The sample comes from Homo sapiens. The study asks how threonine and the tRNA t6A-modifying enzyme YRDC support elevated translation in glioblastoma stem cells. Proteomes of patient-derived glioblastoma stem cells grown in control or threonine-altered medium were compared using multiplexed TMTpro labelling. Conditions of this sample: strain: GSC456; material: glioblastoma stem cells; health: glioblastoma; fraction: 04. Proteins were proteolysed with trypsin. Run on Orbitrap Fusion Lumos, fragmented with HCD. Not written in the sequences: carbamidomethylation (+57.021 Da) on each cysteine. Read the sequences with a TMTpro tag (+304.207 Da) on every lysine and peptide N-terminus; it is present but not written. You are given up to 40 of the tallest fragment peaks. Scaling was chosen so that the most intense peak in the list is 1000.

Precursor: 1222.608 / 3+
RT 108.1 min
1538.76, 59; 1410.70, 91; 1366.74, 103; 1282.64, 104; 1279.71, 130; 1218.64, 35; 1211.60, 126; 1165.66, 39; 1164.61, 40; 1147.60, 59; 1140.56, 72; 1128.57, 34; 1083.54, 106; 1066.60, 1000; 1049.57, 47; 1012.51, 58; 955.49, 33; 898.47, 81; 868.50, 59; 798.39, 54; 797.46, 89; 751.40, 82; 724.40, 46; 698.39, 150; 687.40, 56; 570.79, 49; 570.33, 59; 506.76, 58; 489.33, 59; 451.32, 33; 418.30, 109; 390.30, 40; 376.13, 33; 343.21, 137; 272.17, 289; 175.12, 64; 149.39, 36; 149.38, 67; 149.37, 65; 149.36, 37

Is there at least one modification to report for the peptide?
Yes, the peptide is modified: oxidation on M3.

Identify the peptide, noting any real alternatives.
LAM(ox)DFGGAGAAQQGLTDSCQSGGVPTAVQNLAPR
Match probability: 0.99

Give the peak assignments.
175.12 y1; 272.17 y2; 343.21 y3; 570.33 y5; 698.39 y6; 797.46 y7; 868.50 y8; 1066.60 y10; 1165.66 y11; 1279.71 y13; 1366.74 y14; 418.30 b1; 489.33 b2; 751.40 b4; 898.47 b5; 955.49 b6; 1012.51 b7; 1083.54 b8; 1140.56 b9; 1211.60 b10; 1282.64 b11; 1410.70 b12; 1538.76 b13; 1049.57 y10-NH3; 687.40 b4-CH4SO; 1147.60 b10-CH4SO; 1218.64 b11-CH4SO; 390.30 a1; 376.13 int SCQ

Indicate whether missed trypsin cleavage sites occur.
None were missed.

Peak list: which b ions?
b1, b2, b4, b5, b6, b7, b8, b9, b10, b11, b12 and b13.